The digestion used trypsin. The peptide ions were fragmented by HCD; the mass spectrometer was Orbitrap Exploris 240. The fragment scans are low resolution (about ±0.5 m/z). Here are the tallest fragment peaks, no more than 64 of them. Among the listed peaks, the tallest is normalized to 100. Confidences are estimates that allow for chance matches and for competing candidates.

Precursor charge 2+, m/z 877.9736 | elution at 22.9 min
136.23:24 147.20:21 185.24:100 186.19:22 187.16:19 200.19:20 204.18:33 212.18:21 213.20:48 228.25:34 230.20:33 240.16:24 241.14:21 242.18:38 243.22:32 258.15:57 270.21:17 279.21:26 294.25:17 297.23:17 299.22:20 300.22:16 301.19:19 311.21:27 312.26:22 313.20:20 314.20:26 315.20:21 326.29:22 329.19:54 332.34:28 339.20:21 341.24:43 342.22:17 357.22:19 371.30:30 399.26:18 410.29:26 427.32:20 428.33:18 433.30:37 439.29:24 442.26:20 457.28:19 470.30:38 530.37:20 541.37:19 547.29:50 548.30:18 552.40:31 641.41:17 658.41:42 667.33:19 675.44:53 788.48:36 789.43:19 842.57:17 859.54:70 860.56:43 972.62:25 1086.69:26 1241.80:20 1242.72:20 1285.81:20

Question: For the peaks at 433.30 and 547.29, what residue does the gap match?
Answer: Observed 113.99, residue mass 114.04, matched to asparagine (N).

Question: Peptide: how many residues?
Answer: 16 residues.

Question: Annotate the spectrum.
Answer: {"y1": 147.20, "y2": 204.18, "y3": 332.34, "y4": 433.30, "y5": 547.29, "y6": 675.44, "y7": 788.48, "y8": 859.54, "y9": 972.62, "y10": 1086.69, "y12": 1285.81, "b2": 213.20, "b3": 341.24, "b4": 470.30, "b5": 541.37, "y3-18": 314.20, "y5-17": 530.37, "y6-17": 658.41, "a2": 185.24, "a4": 442.26, "a6": 641.41, "y5 M+1": 548.30, "y7 M+1": 789.43, "y8 M+1": 860.56}

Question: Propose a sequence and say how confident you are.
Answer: VIQEAQNIAIQNTQGK 99%

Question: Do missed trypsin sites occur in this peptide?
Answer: The peptide contains none.

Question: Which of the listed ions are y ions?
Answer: y1, y2, y3, y4, y5, y6, y7, y8, y9, y10 and y12.

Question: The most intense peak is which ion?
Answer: m/z: 185.24 | Ion: a2 | Description: the first 2 residues (VI), charge 1+, minus CO

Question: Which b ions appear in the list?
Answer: b2, b3, b4 and b5.